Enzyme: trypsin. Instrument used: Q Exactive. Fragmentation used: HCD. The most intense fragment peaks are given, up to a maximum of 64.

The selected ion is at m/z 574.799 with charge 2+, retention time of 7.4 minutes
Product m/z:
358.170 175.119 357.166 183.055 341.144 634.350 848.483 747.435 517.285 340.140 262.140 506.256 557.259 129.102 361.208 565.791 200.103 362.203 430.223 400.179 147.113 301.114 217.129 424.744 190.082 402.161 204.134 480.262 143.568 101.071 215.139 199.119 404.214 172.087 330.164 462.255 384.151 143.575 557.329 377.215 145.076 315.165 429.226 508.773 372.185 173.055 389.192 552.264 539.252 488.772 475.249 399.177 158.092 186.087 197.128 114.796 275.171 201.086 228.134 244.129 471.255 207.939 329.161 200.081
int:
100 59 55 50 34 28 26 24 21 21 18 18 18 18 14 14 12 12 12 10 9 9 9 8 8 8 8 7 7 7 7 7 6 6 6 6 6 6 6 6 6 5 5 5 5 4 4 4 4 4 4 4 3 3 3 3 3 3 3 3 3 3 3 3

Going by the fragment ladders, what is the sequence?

The 2+ precursor at m/z 574.799 corresponds to a neutral mass of 1147.583 Da.

The y series is read from the C-terminus and starts from water plus a proton (19.018):
y1 175.119: +156.101 = R
y3 377.215: +202.096 = a gap, perhaps A + M, or T + T
y4 506.256: +129.041 = E
y5 634.350: +128.094 = K
y6 747.435: +113.085 = L/I
y7 848.483: +101.048 = T
What is left from the last y ion to MH+: 300.11 = a gap, perhaps H + Y, or N + W

The b ladder begins at 1.007 (a proton) and is read from the N-terminus:
b2 173.055: +172.048 = a gap, perhaps D + G
b3 301.114: +128.059 = Q
b4 402.161: +101.047 = T

Result: (172.048 Da)QTLKE(202.096 Da)R, incomplete where a mass is shown. Mass does not tell L from I, so L stands for either.

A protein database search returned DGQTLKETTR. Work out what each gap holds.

The gap of 172.048 is DG, calculated 172.048.
The gap of 202.096 is TT, calculated 202.095.
The whole peptide comes to 1147.583 Da, against 1147.583 measured.

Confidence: 99%
Explained peaks:
175.119,y1
634.350,y5
848.483,y7
747.435,y6
517.285,y9²⁺
506.256,y4
565.791,prec-H2O²⁺
301.114,b3
424.744,y7²⁺
402.161,b4
480.262,y8-NH3²⁺
101.071,immonium Q
384.151,b4-H2O
377.215,y3
508.773,y9-NH3²⁺
173.055,b2
488.772,y8²⁺
158.092,y1-NH3